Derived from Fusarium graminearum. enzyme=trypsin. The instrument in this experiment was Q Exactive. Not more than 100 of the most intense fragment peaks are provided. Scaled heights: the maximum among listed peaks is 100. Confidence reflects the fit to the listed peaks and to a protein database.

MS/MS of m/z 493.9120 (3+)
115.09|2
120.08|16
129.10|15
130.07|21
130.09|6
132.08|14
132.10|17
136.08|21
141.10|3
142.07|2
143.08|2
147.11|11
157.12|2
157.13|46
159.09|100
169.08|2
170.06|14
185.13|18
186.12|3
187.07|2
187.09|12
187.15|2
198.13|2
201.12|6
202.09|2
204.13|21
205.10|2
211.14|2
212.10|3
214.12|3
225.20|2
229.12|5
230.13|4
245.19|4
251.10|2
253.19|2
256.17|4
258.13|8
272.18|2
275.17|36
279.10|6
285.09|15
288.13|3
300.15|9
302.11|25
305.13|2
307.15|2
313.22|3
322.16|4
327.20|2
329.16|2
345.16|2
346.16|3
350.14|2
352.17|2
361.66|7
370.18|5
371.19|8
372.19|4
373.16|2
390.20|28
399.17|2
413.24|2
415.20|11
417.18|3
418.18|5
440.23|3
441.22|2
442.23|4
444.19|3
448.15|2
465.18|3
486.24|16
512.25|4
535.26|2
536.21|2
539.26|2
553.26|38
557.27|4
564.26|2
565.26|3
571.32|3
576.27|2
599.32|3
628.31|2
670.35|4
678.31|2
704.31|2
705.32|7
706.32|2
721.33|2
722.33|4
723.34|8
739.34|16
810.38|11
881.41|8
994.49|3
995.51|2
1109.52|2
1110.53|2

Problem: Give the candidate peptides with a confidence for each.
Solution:
- ALWDIAAWYDAGK, 99%

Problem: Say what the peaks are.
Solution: 159.09 [imm W]; 157.13 [a2]; 553.26 [y5]; 275.17 [y3]; 390.20 [y4]; 302.11 [internal-WD]; 204.13 [y2]; 136.08 [imm Y]; 185.13 [b2]; 739.34 [y6]; 486.24 [b4]; 129.10 [y1-H2O]; 187.09 [y4-NH3²⁺]; 415.20 [internal-LWD]; 810.38 [y7]; 147.11 [y1]; 371.19 [internal-DIAA]; 881.41 [y8]; 258.13 [internal-AW]; 361.66 [y6-NH3²⁺]; 130.09 [y1-NH3]; 201.12 [internal-DI-CO]; 279.10 [internal-YD]; 370.18 [y6²⁺]; 229.12 [internal-DI]; 230.13 [internal-AW-CO]; 372.19 [y4-H2O]; 256.17 [internal-IAA]; 670.35 [b6]; 465.18 [internal-WYD]; 571.32 [a5]; 186.12 [y2-H2O]; 599.32 [b5]; 994.49 [y9]; 143.08 [internal-AA]; 721.33 [y6-H2O]; 535.26 [y5-H2O]; 350.14 [internal-YDA]; 115.09 [internal-AA-CO]; 1109.52 [y10]; 251.10 [internal-YD-CO]; 187.07 [internal-DA]; 441.22 [y8²⁺]; 536.21 [internal-AWYD]; 329.16 [internal-AAW]

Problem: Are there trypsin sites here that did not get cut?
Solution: Missed cleavages: none.

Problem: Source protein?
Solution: NAD-dependent epimerase/dehydratase domain-containing protein (FUG_LOCUS257649, A0A2H3FTY9, Gibberella zeae), residues 226 to 238.

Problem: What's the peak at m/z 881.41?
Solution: m/z 881.41 is labelled y8, which refers to the last 8 residues (AAWYDAGK), charge 1+.